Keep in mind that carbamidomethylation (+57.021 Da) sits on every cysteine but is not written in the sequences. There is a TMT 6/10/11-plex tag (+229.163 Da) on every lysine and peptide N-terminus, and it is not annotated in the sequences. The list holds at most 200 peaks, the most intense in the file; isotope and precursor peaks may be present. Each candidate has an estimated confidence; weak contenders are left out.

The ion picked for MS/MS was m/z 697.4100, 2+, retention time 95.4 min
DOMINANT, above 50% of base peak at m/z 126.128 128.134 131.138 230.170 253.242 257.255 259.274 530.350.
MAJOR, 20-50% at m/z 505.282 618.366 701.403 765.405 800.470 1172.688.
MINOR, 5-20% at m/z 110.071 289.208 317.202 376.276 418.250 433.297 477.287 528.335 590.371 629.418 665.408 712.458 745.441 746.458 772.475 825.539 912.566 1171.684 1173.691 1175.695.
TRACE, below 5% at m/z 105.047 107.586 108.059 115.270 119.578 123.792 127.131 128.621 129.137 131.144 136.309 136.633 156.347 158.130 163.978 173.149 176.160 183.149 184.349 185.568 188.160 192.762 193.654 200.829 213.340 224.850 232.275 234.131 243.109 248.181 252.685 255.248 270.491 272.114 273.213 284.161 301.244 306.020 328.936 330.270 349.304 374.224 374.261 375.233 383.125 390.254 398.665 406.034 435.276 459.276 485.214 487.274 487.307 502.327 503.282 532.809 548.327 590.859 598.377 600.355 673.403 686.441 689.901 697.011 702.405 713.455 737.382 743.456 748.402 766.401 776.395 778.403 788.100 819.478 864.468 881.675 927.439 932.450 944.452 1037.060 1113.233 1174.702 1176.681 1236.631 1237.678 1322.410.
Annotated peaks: y3 (530.350), reporter ion (128.134), reporter ion (131.138), reporter ion (126.128), tag ion (230.170), b5-CH4SO (701.403), b6-CH4SO (800.470), b4 (618.366), b3 (505.282), b5 (765.405), a4 (590.371), y1 (376.276), y5-CH4SO (712.458), y4 (629.418), b1 (317.202), b2 (418.250), y2 (433.297), a3 (477.287), y6-CH4SO (825.539), y7-CH4SO (912.566), a1 (289.208), p-CH4SO++ (665.408), b6 (864.468), b4-H2O (600.355), a2 (390.254), reporter ion (131.144), reporter ion (127.131), b3-H2O (487.274), reporter ion (129.137), b5-CH4SO iso1 (702.405), y5-CH4SO iso1 (713.455)
Interpretation: STSLM(ox)VPGK - firm, 99%
Theoretical neutral mass: 1392.8052 Da; Error: +0.2 ppm; Intensity explained: 53%; Measured neutral mass: 1392.805 Da; Order not fixed by the main ion series: none

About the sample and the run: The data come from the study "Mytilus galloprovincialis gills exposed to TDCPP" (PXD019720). Sample from Mytilus galloprovincialis. Peptides were produced with trypsin as the protease. Note that the instrument was LTQ Orbitrap Elite.